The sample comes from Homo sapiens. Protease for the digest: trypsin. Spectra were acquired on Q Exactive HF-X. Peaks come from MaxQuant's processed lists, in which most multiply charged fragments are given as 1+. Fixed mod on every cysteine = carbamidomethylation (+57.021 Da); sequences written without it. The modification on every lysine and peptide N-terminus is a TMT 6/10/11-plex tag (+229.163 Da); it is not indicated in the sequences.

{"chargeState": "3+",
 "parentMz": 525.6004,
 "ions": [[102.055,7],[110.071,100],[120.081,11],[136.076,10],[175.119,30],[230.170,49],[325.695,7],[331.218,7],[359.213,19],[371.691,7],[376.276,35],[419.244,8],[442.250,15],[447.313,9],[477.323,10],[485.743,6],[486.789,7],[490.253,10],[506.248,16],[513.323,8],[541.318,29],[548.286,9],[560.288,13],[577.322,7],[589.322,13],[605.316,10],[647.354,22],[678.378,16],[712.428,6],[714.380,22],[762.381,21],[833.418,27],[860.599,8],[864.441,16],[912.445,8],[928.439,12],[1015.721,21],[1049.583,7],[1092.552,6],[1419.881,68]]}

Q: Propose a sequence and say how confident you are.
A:
1. EM(ox)VHADVELMR (confidence 99%)

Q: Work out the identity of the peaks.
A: imm(H) at 110.071, cleaved tag at 230.170, y1 at 175.119, b3-CH4SO at 541.318, y7 at 833.418, y5 at 647.354, y6 at 762.381, b1 at 359.213, b2 at 506.248, b6-CH4SO at 864.441, b4-CH4SO at 678.378, b2-CH4SO at 442.250, b6 at 928.439, b3 at 605.316, y4 at 548.286, y3 at 419.244, b4 2+ at 371.691, a3 at 577.322, a1 at 331.218, imm(E) at 102.055, b8-CH4SO at 1092.552, y8 2+ at 485.743

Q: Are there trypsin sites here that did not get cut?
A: There are none.

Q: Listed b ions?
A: b1, b2, b3, b4 and b6.